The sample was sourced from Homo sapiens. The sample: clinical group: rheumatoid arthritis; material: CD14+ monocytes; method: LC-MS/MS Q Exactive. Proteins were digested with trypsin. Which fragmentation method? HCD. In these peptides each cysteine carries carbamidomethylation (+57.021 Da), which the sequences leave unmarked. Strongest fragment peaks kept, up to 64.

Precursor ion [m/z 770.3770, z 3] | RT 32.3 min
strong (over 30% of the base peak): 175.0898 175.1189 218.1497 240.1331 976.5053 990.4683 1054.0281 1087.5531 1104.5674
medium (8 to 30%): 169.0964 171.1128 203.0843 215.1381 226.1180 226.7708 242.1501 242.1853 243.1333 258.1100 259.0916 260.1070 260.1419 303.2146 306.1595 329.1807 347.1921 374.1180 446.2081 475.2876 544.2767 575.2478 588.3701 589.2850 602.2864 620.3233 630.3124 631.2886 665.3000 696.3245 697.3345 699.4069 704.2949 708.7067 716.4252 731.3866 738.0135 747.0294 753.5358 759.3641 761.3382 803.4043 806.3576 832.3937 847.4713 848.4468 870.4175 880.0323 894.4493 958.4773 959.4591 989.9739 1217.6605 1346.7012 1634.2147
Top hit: AMKDEEKMELQEMQLKEAK
Probability correct: 0.50
Also possible: AMKDEEKMEIQEMQLKEAK (0.50)
Peak labels, taking the likeliest candidate:
* 218.1497 = y_2
* 347.1921 = y_3
* 475.2876 = y_4
* 588.3701 = y_5
* 716.4252 = y_6
* 847.4713 = y_7
* 976.5053 = y_8
* 1104.5674 = y_9
* 1217.6605 = y_10
* 1346.7012 = y_11
* 989.9739 = y_16^2
* 1054.0281 = y_17^2
* 203.0843 = b_2
* 446.2081 = b_4
* 575.2478 = b_5
* 704.2949 = b_6
* 832.3937 = b_7
* 329.1807 = y_3-H2O
* 699.4069 = y_6-NH3
* 1087.5531 = y_9-NH3
* 544.2767 = y_9-NH3^2
* 175.0898 = a_2
* 215.1381 = internal-EL-CO
* 242.1501 = internal-LQ
* 242.1853 = internal-LK
* 243.1333 = internal-EL
* 258.1100 = internal-QE
* 259.0916 = internal-EE
* 260.1070 = internal-MQ
* 260.1419 = internal-MK
* 374.1180 = internal-DEE